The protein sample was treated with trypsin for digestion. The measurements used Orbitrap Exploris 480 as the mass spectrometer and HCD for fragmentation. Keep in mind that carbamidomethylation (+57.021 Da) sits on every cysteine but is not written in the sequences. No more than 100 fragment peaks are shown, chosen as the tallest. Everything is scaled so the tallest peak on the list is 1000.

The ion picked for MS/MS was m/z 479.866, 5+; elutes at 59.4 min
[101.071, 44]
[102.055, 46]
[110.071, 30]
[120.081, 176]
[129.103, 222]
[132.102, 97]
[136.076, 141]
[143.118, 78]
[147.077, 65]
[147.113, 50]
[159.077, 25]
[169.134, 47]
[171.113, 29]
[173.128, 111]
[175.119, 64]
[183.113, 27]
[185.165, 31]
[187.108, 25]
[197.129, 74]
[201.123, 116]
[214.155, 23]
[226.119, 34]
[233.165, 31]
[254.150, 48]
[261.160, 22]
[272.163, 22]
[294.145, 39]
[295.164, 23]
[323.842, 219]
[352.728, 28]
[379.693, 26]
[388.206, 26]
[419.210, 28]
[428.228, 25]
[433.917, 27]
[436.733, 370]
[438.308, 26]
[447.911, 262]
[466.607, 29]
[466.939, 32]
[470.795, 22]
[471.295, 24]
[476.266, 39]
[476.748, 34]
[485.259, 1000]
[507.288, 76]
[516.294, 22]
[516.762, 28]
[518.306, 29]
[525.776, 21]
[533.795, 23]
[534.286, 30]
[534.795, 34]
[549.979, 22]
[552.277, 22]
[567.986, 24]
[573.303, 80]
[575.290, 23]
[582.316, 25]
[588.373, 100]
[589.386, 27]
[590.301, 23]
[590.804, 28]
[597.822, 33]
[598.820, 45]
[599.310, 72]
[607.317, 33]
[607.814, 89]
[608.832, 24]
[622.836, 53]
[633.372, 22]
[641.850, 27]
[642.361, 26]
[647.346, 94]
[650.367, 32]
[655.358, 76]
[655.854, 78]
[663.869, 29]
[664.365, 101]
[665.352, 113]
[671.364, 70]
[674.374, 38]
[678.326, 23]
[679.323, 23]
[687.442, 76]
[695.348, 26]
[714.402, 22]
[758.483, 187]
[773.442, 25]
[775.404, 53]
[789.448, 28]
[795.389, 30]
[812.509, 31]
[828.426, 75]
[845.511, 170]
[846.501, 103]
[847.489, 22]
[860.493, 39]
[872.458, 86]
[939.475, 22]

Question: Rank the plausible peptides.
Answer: (pyro)-QIKNNNPFKFLVPPQESQKR (near certain)

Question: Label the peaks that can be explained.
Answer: Q immonium (101.071); E immonium (102.055); F immonium (120.081); y1 (175.119); a2 (197.129); int. PQ (226.119); int. FL-CO (233.165); int. FL (261.160); y8(3+) (323.842); y6-NH3(2+) (379.693); y6(2+) (388.206); y7(2+) (436.733); b12(3+) (476.266); y8-NH3(2+) (476.748); y8(2+) (485.259); y4 (518.306); b9-NH3(2+) (525.776); b9(2+) (534.286); y9(2+) (534.795); b10-H2O(2+) (598.820); b10-NH3(2+) (599.310); b10(2+) (607.814); int. PFKFL (633.372); y5 (647.346); b11-H2O(2+) (655.358); b11-NH3(2+) (655.854); b11(2+) (664.365); b6-NH3 (678.326); b6 (695.348); y6 (775.404); y7 (872.458); b8 (939.475)